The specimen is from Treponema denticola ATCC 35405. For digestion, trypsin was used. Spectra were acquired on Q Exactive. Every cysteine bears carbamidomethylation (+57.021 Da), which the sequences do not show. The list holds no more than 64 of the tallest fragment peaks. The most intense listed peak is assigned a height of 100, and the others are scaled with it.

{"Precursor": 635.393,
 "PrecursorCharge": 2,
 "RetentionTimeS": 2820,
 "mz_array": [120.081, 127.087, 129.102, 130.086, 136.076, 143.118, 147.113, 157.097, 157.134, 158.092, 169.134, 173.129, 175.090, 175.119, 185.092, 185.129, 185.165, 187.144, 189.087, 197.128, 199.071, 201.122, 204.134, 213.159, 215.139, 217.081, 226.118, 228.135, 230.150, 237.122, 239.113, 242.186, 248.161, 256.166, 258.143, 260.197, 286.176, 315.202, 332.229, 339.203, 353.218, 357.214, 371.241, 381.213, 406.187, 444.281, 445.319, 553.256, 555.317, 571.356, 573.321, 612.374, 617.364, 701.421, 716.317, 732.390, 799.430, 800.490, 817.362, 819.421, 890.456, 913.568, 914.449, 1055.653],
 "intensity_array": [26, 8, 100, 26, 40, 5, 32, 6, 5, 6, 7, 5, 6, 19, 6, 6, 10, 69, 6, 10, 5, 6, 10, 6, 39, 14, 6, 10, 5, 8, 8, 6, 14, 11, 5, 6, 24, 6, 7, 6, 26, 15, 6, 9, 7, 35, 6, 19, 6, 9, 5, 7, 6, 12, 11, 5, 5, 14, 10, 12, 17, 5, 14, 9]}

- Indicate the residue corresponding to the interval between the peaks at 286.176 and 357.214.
  The residue mass of alanine (A) is 71.037, which matches the gap of 71.038.

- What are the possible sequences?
  #1 TLAAIVKEPVTK [99%]

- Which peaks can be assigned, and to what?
  - 147.113: y1
- 248.161: y2
- 444.281: y4
- 573.321: y5
- 701.421: y6
- 800.490: y7
- 913.568: y8
- 1055.653: y10
- 215.139: b2
- 286.176: b3
- 357.214: b4
- 129.102: y1-H2O
- 130.086: y1-NH3
- 230.150: y2-H2O
- 555.317: y5-H2O
- 197.128: b2-H2O
- 339.203: b4-H2O
- 187.144: a2
- 256.166: int LAA

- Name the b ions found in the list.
  b2, b3 and b4.

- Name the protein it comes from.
  Aldose 1-epimerase (galM, Q73MZ9), residues 266 to 277.